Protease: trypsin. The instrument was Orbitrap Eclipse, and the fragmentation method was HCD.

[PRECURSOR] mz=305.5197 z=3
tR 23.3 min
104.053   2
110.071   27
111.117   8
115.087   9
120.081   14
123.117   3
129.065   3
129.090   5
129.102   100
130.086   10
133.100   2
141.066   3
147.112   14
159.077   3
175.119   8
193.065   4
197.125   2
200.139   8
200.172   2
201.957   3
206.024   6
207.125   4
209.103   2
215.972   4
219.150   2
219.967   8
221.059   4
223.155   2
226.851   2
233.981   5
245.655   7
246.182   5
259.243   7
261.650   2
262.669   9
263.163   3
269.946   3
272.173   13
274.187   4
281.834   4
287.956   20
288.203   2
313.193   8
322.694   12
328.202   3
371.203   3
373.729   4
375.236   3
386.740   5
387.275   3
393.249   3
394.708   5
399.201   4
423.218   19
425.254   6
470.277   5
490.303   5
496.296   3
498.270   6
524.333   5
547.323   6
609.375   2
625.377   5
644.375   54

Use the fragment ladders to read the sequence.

The precursor sits at m/z 305.5197 with charge 3+, so the neutral mass is 913.537 Da.

For the y series, read from the C-terminus and start from water plus a proton (19.018):
y1 147.112: +128.094 = K
y2 246.182: +99.070 = V
y3 393.249: +147.067 = F
y4 490.303: +97.054 = P
y5 547.323: +57.020 = G
y6 644.375: +97.052 = P
Whole peptide (MH+) minus the last y ion: 270.17 = an unresolved gap

These steps get as far as <gap 270.17>PGPFVK, leaving the gaps open.

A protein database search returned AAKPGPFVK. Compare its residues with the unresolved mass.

270.17: AAK, 270.169 by calculation
Calculated mass 913.539 Da; observed 913.537 Da.

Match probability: 0.99
Annotation: 129.102 (y1-H2O); 644.375 (y6); 147.112 (y1); 120.081 (imm. F); 322.694 (y6(2+)); 130.086 (y1-NH3); 115.087 (a2); 245.655 (y4(2+)); 547.323 (y5); 425.254 (b5); 498.270 (PGPFV internal); 246.182 (y2); 490.303 (y4); 386.740 (y7(2+)); 399.201 (PGPF internal); 375.236 (y3-H2O); 393.249 (y3); 197.125 (y3(2+))